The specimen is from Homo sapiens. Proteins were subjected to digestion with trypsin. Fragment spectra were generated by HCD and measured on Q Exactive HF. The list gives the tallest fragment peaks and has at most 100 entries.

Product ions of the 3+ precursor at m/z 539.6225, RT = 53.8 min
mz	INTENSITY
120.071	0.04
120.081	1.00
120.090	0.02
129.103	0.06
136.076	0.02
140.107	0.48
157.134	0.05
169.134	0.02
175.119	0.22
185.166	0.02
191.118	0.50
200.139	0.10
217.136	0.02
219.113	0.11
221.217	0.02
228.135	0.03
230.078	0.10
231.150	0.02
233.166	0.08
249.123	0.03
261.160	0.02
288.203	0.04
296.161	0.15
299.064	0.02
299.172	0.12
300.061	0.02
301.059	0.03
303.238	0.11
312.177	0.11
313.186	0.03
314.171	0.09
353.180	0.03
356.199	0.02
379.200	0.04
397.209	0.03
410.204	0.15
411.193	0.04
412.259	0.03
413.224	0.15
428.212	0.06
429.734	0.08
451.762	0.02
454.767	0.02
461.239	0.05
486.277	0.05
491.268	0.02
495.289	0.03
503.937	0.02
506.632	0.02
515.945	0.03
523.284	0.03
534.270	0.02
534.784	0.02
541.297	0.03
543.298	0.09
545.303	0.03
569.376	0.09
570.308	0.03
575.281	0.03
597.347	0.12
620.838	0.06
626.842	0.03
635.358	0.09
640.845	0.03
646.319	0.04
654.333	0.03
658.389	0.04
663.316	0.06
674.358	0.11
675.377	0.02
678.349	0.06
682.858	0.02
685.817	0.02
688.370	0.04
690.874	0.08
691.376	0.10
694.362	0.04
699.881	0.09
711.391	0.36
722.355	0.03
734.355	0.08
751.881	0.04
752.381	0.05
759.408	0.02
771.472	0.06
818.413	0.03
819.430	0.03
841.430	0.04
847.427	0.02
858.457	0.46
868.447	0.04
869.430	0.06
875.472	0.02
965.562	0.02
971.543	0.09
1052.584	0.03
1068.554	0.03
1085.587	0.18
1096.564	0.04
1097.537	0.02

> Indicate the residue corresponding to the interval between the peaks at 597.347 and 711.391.
Gap 114.044: asparagine (N), residue mass 114.043.

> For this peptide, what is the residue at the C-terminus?
R, arginine.

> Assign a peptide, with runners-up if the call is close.
AFEK[+56.0262]NIFNK[+56.0262]THR (confidence 90%)

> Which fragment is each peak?
mz,ion
120.081,F immonium
175.119,y(1)
191.118,a(2)
200.139,internal-NI-CO
219.113,b(2)
228.135,internal-NI
233.166,internal-IF-CO
261.160,internal-IF
296.161,internal-EK[+56.0262]-H2O
299.172,internal-K[+56.0262]N
312.177,y(2)
314.171,internal-EK[+56.0262]
356.199,y(5)++
410.204,internal-EK[+56.0262]N-H2O
412.259,internal-K[+56.0262]NI
413.224,y(3)
428.212,internal-EK[+56.0262]N
429.734,y(6)++
461.239,internal-FEK[+56.0262]
486.277,y(7)++
515.945,y(11)+++
534.784,y(8)-NH3++
541.297,internal-EK[+56.0262]NI
543.298,y(8)++
575.281,internal-FEK[+56.0262]N
597.347,y(4)
626.842,y(9)-NH3++
635.358,y(9)++
646.319,b(5)
690.874,y(10)-H2O++
691.376,y(10)-H2O++ M+1
694.362,y(5)-NH3
699.881,y(10)++
711.391,y(5)
759.408,b(6)
841.430,y(6)-NH3
858.457,y(6)
971.543,y(7)
1068.554,y(8)-NH3
1085.587,y(8)